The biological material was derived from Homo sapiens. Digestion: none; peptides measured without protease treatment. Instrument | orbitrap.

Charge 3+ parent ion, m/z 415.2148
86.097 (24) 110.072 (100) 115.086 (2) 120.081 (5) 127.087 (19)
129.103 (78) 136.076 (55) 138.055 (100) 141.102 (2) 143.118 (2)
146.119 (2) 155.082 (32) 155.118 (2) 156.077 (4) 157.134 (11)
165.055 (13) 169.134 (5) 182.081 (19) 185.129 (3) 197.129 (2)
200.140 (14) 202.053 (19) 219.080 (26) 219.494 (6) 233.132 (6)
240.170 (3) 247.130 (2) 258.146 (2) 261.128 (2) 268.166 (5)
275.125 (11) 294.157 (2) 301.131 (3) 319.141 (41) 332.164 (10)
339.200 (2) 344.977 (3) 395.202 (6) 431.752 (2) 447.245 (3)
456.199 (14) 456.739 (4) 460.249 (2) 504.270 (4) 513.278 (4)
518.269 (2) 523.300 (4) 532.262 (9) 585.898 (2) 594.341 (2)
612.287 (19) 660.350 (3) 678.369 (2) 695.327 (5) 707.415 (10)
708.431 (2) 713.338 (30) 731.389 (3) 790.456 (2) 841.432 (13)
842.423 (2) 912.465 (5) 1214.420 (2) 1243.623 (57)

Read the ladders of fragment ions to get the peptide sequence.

For precursor m/z 415.2148 and charge 3+: neutral mass 1242.623 Da.

With water plus a proton (19.018) as the starting point, the y ladder from the C-terminus reads:
y1 182.081: +163.063 = Y
y2 319.141: +137.060 = H
y3 456.199: +137.058 = H
y(n) 612.287: +156.088 = a gap that fits R, or G + V (order open)
y(n) 713.338: +101.051 = T
y(n) 841.432: +128.094 = K
y(n) 912.465: +71.033 = A
From the final y ion to the full peptide (MH+): 331.16 = an unread stretch

b series, read from the N-terminus, beginning at a proton (1.007):
b2 219.080: +218.073 = a gap that fits A + M(+15.99), or M + S (order open)
b3 332.164: +113.084 = L/I

What the steps support is [gap 218.073]LAKT[gap 156.088]HHY; they leave the rest open. Leu and Ile weigh the same, so both are written L.

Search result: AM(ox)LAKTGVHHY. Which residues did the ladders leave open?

218.073 Da is AM(ox), whose residues add up to 218.073.
156.088 Da is GV, whose residues add up to 156.090.
Its calculated mass is 1242.618 Da, and the precursor gives 1242.623.

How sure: confident, 99%
Marked peaks: 86.097 [immonium L/I]; 110.072 [immonium H]; 136.076 [immonium Y]; 155.082 [b(2)-CH4SO]; 157.134 [internal LA-CO]; 182.081 [y(1)]; 185.129 [internal LA]; 200.140 [internal AK]; 219.080 [b(2)]; 233.132 [internal M(ox)L-CO]; 247.130 [internal HH-CO]; 258.146 [internal TGV]; 261.128 [internal M(ox)L]; 268.166 [b(3)-CH4SO]; 275.125 [internal HH]; 294.157 [internal GVH]; 301.131 [y(2)-H2O]; 319.141 [y(2)]; 332.164 [b(3)]; 339.200 [b(4)-CH4SO]; 395.202 [internal TGVH]; 456.199 [y(3)]; 456.739 [y(8)^2]; 504.270 [y(9)-H2O^2]; 513.278 [y(9)^2]; 612.287 [y(5)]; 695.327 [y(6)-H2O]; 713.338 [y(6)]; 841.432 [y(7)]; 912.465 [y(8)]; 1243.623 [precursor]